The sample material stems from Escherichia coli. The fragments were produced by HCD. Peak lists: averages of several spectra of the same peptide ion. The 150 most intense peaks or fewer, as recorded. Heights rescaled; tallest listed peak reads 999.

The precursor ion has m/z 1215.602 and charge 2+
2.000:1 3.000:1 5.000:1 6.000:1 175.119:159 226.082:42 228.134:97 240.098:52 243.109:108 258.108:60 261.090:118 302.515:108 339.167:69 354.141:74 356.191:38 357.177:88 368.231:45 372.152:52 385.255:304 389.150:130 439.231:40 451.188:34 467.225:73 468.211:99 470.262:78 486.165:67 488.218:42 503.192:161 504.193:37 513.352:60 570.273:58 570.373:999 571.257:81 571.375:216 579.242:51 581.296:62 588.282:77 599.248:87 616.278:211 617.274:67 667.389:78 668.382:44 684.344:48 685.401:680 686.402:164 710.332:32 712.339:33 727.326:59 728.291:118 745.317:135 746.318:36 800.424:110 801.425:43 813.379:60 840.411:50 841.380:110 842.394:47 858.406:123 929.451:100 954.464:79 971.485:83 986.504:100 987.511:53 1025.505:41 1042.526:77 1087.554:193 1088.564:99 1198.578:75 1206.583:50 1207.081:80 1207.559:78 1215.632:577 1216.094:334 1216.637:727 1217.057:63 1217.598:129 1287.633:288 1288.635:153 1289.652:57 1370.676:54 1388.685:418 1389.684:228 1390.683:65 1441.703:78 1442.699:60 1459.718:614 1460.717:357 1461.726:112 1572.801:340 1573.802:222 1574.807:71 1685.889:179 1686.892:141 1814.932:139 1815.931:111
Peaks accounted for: y5 (570.373); y6 (685.401); y13 (1459.718); y12 (1388.685); y13 isotope (1460.717); y14 (1572.801); y3 (385.255); y11 (1287.633); y12 isotope (1389.684); y14 isotope (1573.802); y5 isotope (571.375); b5 (616.278); y9 (1087.554); y15 (1685.889); y6 isotope (686.402); b4 (503.192); y1 (175.119); y11 isotope (1288.635); y15 isotope (1686.892); y16 (1814.932); b6 (745.317); b3 (389.150); b7 (858.406); b6-NH3 (728.291); b2 (261.090); y13 2nd isotope (1461.726); y16 isotope (1815.931); b7-NH3 (841.380); y7 (800.424); internal QN (243.109); y8 (986.504); y9 isotope (1088.564); internal NL (228.134); internal NLE (357.177); b5-NH3 (599.248); b8 (971.485); b8-NH3 (954.464); internal NLEL (470.262); y13-H2O (1441.703); b9 (1042.526); a5 (588.282); y10-H2O (1198.578); internal EQN-H2O (354.141); y14 2nd isotope (1574.807); internal NLE-H2O (339.167); b4-NH3 (486.165); b5 isotope (617.274); y12 2nd isotope (1390.683); y4 (513.352); internal EQ (258.108); y13-H2O isotope (1442.699); y11 2nd isotope (1289.652); y12-H2O (1370.676); y8 isotope (987.511); internal EQ-H2O (240.098); internal EQN (372.152); b7-NH3 isotope (842.394); y3-NH3 (368.231); y7 isotope (801.425); internal AETW (488.218); b9-NH3 (1025.505); internal QNL (356.191); b4 isotope (504.193); b6 isotope (746.318)
Best hit: MEQNLELLATAETWDN(+0.98)GKPIR
Posterior probability: 99%
PTMs: deamidation on N16
Monoisotopic mass: 2429.1897 Da
Share of listed intensity explained: 75%
Bonds covered: 17 of 20
Source protein: Aldehyde dehydrogenase B (aldB, P37685)
Taxon: Escherichia coli